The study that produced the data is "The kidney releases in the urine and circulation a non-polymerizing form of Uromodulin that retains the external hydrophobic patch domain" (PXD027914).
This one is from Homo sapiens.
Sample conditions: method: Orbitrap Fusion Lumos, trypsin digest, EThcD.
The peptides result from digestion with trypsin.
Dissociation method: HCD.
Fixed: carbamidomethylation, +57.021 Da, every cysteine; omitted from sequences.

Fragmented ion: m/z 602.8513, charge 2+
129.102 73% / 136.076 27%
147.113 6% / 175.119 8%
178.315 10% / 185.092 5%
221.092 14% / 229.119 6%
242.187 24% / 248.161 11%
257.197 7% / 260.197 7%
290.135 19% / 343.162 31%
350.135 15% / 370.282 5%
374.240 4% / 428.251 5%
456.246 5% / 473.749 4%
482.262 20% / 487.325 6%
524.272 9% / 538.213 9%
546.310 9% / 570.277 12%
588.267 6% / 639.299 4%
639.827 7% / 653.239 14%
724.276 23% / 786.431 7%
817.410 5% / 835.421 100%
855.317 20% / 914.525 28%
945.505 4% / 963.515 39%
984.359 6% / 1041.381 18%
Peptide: LKKPVDFETK - near certain, 99%
Formula: C56H93N13O16
Calculated monoisotopic mass: 1203.6863 Da
Error: +1.4 ppm
Explained intensity: 51%
Bond coverage: 7 of 9
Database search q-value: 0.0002
Source protein: Cadherin-11 (CDH11, P55287)
Protein positions: 331-340
Taxon: Homo sapiens
Ion assignments:
129.102 → y1-18
147.113 → y1
242.187 → b2
248.161 → y2
370.282 → b3
473.749 → y8-17^2
482.262 → y8^2
524.272 → y4
546.310 → y9^2
588.267 → internal PVDFE
639.299 → y5
817.410 → y7-18
835.421 → y7
945.505 → y8-18
963.515 → y8